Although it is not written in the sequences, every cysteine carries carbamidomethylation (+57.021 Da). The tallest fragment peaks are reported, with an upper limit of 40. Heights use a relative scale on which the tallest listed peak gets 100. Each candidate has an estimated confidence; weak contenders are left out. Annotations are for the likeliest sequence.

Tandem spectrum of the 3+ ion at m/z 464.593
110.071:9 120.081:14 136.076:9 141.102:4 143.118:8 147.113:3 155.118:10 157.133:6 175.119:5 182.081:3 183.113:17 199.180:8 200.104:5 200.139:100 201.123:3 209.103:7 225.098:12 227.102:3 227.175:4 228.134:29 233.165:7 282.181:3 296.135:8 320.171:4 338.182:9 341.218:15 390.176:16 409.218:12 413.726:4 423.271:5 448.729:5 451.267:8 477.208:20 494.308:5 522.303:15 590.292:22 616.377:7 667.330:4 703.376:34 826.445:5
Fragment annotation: -
Sequence: not identified
Precursor neutral mass: 1390.757 Da

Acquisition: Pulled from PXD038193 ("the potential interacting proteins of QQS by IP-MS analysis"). The sample material stems from Arabidopsis thaliana. Digestion was done with trypsin. How were the spectra acquired? On LTQ, using HCD.